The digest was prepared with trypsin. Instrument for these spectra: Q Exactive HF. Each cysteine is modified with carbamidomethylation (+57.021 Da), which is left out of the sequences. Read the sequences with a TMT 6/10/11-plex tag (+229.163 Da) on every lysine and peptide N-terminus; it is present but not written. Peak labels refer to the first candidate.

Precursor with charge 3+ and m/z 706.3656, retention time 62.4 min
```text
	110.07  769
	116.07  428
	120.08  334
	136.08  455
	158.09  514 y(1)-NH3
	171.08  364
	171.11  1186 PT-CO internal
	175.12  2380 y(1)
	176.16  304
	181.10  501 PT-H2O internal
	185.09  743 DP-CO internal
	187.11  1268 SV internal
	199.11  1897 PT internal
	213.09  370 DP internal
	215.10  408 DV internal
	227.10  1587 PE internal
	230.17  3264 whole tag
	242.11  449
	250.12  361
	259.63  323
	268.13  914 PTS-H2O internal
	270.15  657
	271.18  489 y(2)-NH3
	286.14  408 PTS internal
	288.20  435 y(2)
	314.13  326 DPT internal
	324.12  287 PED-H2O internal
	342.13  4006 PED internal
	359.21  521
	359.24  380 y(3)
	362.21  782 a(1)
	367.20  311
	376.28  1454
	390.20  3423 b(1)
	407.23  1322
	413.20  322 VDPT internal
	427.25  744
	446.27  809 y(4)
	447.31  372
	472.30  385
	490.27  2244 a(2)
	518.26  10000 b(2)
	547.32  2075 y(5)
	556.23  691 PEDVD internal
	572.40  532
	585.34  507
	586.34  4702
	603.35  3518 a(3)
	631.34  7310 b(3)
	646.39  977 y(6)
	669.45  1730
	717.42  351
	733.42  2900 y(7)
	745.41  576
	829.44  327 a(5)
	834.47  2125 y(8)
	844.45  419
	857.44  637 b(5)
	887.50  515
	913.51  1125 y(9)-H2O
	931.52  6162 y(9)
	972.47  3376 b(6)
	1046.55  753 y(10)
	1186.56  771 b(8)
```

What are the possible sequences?
CQLPEDVDPTSVTSALR, probability 99%